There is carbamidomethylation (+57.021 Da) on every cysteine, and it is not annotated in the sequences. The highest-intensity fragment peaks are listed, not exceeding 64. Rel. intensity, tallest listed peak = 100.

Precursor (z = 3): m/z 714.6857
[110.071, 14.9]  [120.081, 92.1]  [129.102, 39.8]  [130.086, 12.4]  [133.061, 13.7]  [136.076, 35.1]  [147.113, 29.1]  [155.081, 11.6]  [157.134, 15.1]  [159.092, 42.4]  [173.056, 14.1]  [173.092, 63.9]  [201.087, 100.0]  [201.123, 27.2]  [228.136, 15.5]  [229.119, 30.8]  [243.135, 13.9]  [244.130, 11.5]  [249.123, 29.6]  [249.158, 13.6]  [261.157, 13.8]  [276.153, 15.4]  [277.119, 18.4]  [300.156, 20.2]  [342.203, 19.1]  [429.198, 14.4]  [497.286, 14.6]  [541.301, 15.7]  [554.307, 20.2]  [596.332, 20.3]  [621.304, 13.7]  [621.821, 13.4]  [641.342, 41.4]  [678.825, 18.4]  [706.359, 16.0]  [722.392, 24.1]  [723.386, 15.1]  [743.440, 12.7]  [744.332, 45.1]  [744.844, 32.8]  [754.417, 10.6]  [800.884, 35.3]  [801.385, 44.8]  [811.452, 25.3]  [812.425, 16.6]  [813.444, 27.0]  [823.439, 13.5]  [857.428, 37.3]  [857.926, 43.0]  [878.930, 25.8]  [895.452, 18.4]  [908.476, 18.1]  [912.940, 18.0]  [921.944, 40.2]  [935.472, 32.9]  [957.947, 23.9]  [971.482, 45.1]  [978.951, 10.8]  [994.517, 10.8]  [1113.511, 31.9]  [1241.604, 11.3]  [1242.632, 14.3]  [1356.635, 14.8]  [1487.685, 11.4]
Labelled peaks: 147.113 is y1, 276.153 is y2, 812.425 is y6, 1113.511 is y9, 1241.604 is y10, 621.304 is y10^2, 1356.635 is y11, 678.825 is y11^2, 1487.685 is y12, 744.332 is y12^2, 800.884 is y13^2, 857.428 is y14^2, 921.944 is y15^2, 971.482 is y16^2, 201.087 is b2, 300.156 is b3, 429.198 is b4, 129.102 is y1-H2O, 130.086 is y1-NH3, 912.940 is y15-H2O^2, 173.092 is a2, 173.056 is internal GD, 201.123 is internal EV-CO, 229.119 is internal EV, 243.135 is internal EL, 244.130 is internal DK, 249.123 is internal EF-CO, 277.119 is internal EF, 342.203 is internal VEL, 120.081 is immonium F, 801.385 is y13^2 M+1, 857.926 is y14^2 M+1
Matches:
#1 AEVELIMDKGDEFEFLEK - confident, 99%
Formula: C96H148N20O33S; Monoisotopic mass: 2141.0238 Da; Explained intensity: 61%; From protein: E3 ubiquitin/ISG15 ligase TRIM25 (Trim25, Q61510)

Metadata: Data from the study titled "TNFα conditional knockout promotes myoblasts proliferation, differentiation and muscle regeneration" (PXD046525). The material is from Mus musculus. Experimental condition: material: primary myoblasts; genotype: floxed control (Tnf flox); time: 2 days differentiation; extract: nuclear protein fraction. Digestion protease: trypsin. Instrument: Orbitrap Exploris 480, HCD.